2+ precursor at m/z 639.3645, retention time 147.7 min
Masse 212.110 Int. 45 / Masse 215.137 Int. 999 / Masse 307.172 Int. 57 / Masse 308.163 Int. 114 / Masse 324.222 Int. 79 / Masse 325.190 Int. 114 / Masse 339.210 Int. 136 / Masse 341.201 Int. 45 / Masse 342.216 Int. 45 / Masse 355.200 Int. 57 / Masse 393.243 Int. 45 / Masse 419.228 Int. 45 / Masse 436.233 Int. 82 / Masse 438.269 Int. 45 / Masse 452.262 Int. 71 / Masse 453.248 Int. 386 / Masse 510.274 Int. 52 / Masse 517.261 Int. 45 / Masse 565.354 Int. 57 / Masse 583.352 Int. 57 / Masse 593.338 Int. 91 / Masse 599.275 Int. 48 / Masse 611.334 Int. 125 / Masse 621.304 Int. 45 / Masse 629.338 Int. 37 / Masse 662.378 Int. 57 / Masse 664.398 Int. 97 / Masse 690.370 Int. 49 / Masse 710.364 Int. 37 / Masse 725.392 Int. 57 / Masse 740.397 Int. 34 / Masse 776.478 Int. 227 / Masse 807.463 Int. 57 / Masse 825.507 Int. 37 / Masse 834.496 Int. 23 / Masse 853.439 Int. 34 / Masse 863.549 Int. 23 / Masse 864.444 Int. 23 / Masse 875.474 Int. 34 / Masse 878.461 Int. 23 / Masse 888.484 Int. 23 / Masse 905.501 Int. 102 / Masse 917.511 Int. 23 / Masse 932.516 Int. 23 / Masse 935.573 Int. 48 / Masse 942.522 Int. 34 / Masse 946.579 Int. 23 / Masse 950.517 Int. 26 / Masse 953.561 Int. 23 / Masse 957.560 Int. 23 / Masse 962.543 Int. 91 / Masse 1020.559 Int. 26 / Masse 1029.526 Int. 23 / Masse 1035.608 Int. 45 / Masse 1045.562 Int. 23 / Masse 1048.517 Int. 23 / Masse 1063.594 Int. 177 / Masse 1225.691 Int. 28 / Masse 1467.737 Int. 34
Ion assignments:
- 215.14: y(2)
- 325.19: b(3)
- 453.25: b(4)
- 776.48: b(7)
- 905.50: b(8)
- 962.54: b(9)
- 1063.59: b(10)
- 355.20: y(4)-18
- 807.46: y(8)-18
- 307.17: b(3)-18
- 308.16: b(3)-17
- 888.48: b(8)-17
- 1045.56: b(10)-18
Peptide call: NPLQPLLEGTPV
Chance of being right: 99%
Molecular formula: C58H96N14O18; Monoisotopic mass: 1276.7027 Da; Share of listed intensity explained: 53%; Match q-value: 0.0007; Precursor neutral mass: 1276.714 Da; Order taken from the database: N1-L3, P5-L7, P11-V12

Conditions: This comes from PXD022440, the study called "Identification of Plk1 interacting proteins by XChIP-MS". Species of origin: Xenopus laevis. Recorded for this sample: material: chromatin immunoprecipitate from sperm nuclei replicated in egg extract; extract: formaldehyde cross-linked chromatin immunoprecipitation, in-gel tryptic digest. The sample was digested using trypsin. Instrument of acquisition: TripleTOF 4600.